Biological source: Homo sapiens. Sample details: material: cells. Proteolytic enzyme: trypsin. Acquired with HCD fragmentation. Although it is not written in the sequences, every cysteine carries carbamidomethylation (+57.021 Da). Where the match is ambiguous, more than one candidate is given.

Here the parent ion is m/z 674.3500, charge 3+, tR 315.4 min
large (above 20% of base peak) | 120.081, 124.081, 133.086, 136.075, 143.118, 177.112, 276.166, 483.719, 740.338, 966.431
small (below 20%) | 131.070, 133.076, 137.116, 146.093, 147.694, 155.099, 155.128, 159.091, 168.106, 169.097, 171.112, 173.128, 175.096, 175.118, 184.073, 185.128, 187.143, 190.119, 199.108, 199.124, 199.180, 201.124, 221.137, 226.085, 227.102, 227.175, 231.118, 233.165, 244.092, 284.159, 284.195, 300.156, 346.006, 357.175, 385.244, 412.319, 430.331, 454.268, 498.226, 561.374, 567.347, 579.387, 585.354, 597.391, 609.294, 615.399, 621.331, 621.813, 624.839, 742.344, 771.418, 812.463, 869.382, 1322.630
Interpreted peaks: y1 +R at 175.12 | y2 +T at 276.17 | y5 +FAD at 609.29 | y6 +M at 740.34 | y7 +E at 869.38 | y8 +P at 966.43 | y8 2+ at 483.72 | b2 +AV at 171.11 | b3 +I at 284.20 | b4 +T at 385.24 | b6 +SL at 585.35 | b5-H2O at 454.27 | b6-H2O at 567.35 | a2 at 143.12 | LDQ internal at 357.18 | immonium F at 120.08
Top candidate: AVITSLLDQIPEMFADTR picked at isotope +1
Certainty: 0.50
Other candidates: AVITSLLDQ[Deamidated]IPEMFADTR [0.40]
A deamidated peptide is hard to tell from a heavier isotope of the unmodified one.
Taxon: Homo sapiens